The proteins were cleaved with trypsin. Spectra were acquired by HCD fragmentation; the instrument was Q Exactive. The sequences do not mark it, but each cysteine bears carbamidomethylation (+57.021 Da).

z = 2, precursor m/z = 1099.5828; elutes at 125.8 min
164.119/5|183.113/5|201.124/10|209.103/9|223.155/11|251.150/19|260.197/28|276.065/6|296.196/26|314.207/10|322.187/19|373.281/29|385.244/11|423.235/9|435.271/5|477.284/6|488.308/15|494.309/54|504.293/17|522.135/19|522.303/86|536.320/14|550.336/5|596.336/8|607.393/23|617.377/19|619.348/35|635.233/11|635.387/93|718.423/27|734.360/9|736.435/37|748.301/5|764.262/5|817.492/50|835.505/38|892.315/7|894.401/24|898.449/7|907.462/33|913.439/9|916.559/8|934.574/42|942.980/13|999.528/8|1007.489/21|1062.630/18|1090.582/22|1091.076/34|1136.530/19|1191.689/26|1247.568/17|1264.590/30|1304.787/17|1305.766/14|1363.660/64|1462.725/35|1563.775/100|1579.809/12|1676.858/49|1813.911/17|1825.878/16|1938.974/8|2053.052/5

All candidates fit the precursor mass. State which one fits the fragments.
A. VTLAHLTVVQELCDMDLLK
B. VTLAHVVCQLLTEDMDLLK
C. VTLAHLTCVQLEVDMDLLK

Best fit: A

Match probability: 99%
Peaks accounted for:
b2-H2O	183.113
b2	201.124
internal AH	209.103
internal HL-CO	223.155
internal HL	251.150
y2	260.197
internal CD	276.065
b3-H2O	296.196
b3	314.207
internal LAH	322.187
y3	373.281
b4	385.244
internal TLAH	423.235
internal LAHL	435.271
y4	488.308
a5	494.309
b5-H2O	504.293
internal CDMD	522.135
b5	522.303
b11^2+	596.336
a6	607.393
b6-H2O	617.377
y5	619.348
b6	635.387
b7-H2O	718.423
b7	736.435
b8-H2O	817.492
b8	835.505
y7	894.401
y15-H2O^2+	898.449
y15^2+	907.462
b16^2+	913.439
b9-H2O	916.559
b9	934.574
y16^2+	942.980
y17^2+	999.528
y8	1007.489
b10	1062.630
precursor-H2O^2+	1090.582
precursor-NH3^2+	1091.076
y9	1136.530
y10-NH3	1247.568
y10	1264.590
y11	1363.660
y12	1462.725
y13	1563.775
b14	1579.809
y14	1676.858
y15	1813.911
b16	1825.878
b17	1938.974